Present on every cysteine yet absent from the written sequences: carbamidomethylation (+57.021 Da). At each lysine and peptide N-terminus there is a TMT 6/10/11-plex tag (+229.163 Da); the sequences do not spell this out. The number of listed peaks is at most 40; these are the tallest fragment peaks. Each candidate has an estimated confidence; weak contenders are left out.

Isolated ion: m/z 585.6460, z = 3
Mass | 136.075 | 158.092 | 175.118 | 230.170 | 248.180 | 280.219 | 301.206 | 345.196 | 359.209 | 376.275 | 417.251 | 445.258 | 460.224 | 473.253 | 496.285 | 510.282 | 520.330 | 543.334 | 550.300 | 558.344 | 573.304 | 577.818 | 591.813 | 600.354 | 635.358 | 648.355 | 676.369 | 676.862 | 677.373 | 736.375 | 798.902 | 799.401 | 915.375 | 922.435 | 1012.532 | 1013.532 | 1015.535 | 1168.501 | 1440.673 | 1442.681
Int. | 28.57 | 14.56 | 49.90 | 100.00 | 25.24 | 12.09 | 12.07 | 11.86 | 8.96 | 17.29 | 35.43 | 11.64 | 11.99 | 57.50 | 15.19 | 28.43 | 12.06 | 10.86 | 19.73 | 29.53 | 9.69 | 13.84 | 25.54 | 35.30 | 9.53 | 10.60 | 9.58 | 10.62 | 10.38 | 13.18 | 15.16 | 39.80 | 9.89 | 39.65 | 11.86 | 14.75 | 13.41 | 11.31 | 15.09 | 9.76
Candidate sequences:
- KMDGEYLGNNR [99%]
PTMs: only the fixed ones | Theoretical neutral mass: 1753.9187 Da | Mass error: -1.4 ppm | Share of listed intensity explained: 46% | Bonds covered: 7 of 10 | Protein: Msx2-interacting protein (SPEN, Q96T58) | Protein positions: 495-505 | Observed mass: 1753.916 Da
What each peak is:
136.075	imm(Y)
158.092	y1-17
175.118	y1
230.170	intact tag
417.251	b3^2
460.224	y4
510.282	b5^2
573.304	y5
591.813	b6^2
648.355	b7^2
676.862	b8^2
736.375	y6
922.435	y8
1168.501	y10

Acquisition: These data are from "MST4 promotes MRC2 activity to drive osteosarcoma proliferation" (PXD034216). Species: Homo sapiens. The protein sample was treated with trypsin for digestion. Peptides were fragmented with HCD and the spectra were recorded on Orbitrap Fusion.